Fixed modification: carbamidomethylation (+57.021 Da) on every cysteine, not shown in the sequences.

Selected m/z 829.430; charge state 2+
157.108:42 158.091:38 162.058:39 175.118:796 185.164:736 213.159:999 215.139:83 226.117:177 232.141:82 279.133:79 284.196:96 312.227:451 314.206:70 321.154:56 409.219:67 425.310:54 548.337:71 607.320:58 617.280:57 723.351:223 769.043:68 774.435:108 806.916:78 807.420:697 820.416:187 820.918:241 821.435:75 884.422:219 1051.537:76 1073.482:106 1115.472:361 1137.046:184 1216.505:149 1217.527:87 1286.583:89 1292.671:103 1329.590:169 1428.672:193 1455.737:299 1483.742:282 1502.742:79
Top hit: IVVITPEYNPTAYR with a sodium ion in place of a proton (+21.982 Da) (unlocalised) [high]
Peaks accounted for:
175.118 y1+ +R
409.219 y3+ +AY
607.320 y5+ +PT
884.422 y7+ +YN
617.280 y10++ +TPE(na)
723.351 y12++ +VI
213.159 b2+ +IV
312.227 b3+ +V
425.310 b4+ +I
774.435 b7+ +TPE(na)
1051.537 b9+ +YN
1483.742 b13+
157.108 y1-H2O+
158.091 y1-NH3+
321.154 y2-NH3+
1115.472 y9-NH3+
1329.590 y11-NH3+
1428.672 y12-NH3+
185.164 a2+
1455.737 a13+
820.416 parent-H2O++
820.918 parent-NH3++
215.139 IT internal
314.206 VIT internal

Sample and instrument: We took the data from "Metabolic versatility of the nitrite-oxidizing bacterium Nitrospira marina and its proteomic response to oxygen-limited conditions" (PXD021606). The biological source of the sample is Nitrospira marina Nb-295. Protein cleavage by trypsin. MS used: Q Exactive.